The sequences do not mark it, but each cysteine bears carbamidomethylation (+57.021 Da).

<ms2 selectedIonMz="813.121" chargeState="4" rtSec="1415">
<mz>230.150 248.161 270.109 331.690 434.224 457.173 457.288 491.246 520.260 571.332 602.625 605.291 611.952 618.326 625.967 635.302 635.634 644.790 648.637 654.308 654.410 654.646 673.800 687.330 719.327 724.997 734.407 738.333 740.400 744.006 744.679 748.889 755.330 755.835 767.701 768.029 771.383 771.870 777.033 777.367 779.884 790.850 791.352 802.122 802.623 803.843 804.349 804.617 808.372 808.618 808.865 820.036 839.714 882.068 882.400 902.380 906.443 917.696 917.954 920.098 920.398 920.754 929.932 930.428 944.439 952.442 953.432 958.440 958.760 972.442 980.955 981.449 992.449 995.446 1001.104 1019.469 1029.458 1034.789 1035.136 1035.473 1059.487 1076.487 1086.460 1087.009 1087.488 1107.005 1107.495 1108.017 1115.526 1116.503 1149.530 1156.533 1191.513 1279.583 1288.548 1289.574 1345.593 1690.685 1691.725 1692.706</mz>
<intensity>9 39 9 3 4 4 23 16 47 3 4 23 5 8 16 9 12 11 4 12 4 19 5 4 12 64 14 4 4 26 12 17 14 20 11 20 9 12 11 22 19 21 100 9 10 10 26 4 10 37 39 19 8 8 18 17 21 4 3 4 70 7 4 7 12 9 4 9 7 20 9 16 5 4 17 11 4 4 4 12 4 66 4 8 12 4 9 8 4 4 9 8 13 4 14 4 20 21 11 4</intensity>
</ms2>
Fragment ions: [(248.161, "y2"), (434.224, "y4"), (491.246, "y5"), (605.291, "y6"), (791.352, "y8"), (920.398, "y9"), (1019.469, "y10"), (1076.487, "y11"), (1191.513, "y12"), (644.790, "y13++"), (1345.593, "y14"), (1690.685, "y17"), (331.690, "b5++"), (618.326, "b10++"), (779.884, "b13++"), (520.260, "b13+++"), (952.442, "b16++"), (635.302, "b16+++"), (980.955, "b17++"), (654.308, "b17+++"), (724.997, "b19+++"), (744.006, "b20+++"), (777.033, "b21+++"), (820.036, "b22+++"), (882.068, "b24+++"), (1001.104, "b28+++"), (1034.789, "b29+++"), (230.150, "y2-H2O"), (902.380, "y9-H2O"), (771.383, "b13-NH3++"), (972.442, "b17-NH3++"), (1107.005, "b20-NH3++"), (1156.533, "b21-NH3++"), (808.372, "precursor-H2O++++"), (808.618, "precursor-NH3++++"), (270.109, "int. GPD"), (635.634, "b16+++ 13C"), (654.646, "b17+++ 13C"), (777.367, "b21+++ 13C"), (808.865, "precursor-NH3++++ 13C"), (882.400, "b24+++ 13C"), (981.449, "b17++ 13C")]
Interpretation: TFTRRNTMARHADNCAGPDGVEGENGGETK via the M+1 peak
Confidence: 90%
Mods: only the fixed ones | Formula: C129H206N46O49S2 | Matched intensity: 64% | Bonds covered: 15 of 29 | Protein match: Transcriptional repressor CTCF (CTCF, P49711) | Taxon: Homo sapiens | Order not fixed by the main ion series: T1-R5, N6-R10, H11-D13, N14-A16, G23-E24, G27-E28

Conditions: The sample was taken from Homo sapiens. Conditions of this sample: strain: U2OS; treatment: untreated; time: 0 h; extract: His10-SUMO-2 conjugate purification (denaturing). The sample was digested using trypsin. Frag. method: HCD.